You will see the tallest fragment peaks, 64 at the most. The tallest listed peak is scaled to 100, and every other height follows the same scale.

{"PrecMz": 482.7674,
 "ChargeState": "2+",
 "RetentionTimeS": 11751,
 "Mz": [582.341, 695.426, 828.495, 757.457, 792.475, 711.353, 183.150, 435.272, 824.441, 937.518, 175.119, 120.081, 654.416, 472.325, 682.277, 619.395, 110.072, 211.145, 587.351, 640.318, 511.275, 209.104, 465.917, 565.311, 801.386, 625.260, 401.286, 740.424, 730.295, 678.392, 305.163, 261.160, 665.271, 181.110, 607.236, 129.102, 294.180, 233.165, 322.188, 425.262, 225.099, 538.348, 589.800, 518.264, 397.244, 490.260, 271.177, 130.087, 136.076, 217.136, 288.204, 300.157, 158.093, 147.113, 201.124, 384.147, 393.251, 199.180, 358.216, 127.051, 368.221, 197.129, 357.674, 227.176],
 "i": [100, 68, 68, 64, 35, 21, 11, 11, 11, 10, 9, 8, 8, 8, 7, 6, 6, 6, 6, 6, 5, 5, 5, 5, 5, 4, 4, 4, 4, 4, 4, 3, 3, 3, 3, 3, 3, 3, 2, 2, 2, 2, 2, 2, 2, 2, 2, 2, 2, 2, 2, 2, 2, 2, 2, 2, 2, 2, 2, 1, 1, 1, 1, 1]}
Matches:
1. GDPLFLFR	99%
Modified residues: none
Mass error: +2.5 ppm
Explained intensity: 46%
Cleavages seen: 6 of 7
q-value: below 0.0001
From protein: Sec16 Sec23-binding domain protein (BN1205_013130, B6KQW9)
Location: 661-668
Organism: Toxoplasma gondii
Marked peaks: 175.119 y1 | 322.188 y2 | 435.272 y3 | 582.341 y4 | 695.426 y5 | 792.475 y6 | 158.093 y1-NH3 | 305.163 y2-NH3 | 565.311 y4-NH3 | 678.392 y5-NH3 | 183.150 internal-PL-CO | 211.145 internal-PL | 233.165 internal-LF-CO | 261.160 internal-LF | 358.216 internal-PLF | 120.081 imm(F)

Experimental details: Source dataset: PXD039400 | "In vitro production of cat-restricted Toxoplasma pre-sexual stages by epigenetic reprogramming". The study covers Homo sapiens and Toxoplasma gondii RH. Digest: trypsin. Instrument used: Q Exactive HF.